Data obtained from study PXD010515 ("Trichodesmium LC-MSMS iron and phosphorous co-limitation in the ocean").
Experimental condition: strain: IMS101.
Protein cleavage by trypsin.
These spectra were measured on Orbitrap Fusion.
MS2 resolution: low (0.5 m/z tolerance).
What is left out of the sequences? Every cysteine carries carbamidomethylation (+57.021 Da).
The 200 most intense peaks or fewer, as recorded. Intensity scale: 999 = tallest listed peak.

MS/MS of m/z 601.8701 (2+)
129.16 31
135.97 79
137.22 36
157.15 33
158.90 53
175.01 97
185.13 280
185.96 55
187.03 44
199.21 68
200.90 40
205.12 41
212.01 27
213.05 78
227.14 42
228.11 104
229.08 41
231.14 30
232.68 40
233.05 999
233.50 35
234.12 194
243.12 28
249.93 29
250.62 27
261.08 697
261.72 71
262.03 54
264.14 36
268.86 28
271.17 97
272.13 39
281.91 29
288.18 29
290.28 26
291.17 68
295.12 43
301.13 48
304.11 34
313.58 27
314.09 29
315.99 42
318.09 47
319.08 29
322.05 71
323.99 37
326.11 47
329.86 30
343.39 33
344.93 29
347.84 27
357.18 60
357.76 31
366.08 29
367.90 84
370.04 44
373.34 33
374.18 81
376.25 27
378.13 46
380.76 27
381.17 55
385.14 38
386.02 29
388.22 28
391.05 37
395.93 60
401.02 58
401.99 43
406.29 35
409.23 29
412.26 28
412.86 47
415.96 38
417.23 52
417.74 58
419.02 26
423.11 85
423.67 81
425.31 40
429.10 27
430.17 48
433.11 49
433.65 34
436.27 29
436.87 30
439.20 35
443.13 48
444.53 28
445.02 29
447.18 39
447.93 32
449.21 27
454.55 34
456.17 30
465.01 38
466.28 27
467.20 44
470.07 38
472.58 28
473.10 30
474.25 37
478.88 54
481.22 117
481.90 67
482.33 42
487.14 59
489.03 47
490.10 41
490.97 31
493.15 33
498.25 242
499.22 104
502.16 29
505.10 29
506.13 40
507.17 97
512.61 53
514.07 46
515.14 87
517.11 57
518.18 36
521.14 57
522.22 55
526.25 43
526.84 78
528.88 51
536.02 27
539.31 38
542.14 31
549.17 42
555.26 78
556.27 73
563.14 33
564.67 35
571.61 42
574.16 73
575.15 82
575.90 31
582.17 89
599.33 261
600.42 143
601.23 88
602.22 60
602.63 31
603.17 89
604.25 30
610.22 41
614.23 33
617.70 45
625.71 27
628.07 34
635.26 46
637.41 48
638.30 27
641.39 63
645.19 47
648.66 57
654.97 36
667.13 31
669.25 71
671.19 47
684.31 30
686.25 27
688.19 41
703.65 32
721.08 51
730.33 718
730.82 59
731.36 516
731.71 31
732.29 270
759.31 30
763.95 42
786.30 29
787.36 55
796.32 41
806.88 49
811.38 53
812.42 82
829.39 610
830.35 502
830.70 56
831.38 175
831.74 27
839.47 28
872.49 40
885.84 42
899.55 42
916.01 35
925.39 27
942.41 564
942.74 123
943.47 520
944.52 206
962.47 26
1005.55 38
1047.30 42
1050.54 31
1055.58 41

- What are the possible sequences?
  FILVMTPLLR
Conf.: secure

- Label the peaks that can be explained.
  - 175.01: y1+
- 233.05: a2+
- 261.08: b2+
- 271.17: y2-NH3+
- 288.18: y2+
- 374.18: b3+
- 481.22: y4-NH3+
- 498.25: y4+
- 499.22: y4+ 13C
- 599.33: y5+
- 730.33: y6+
- 812.42: y7-NH3+
- 829.39: y7+
- 942.41: y8+
- 1055.58: y9+

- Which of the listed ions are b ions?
  b2 and b3.

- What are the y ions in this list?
  y1, y2, y4, y5, y6, y7, y8 and y9.

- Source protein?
  SGNH hydrolase-type esterase domain-containing protein (Tery_4794, Q10VH9), residues 227 to 236.

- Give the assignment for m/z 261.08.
  mz=261.08; ion=b2+; description=the first 2 residues (FI), charge 1+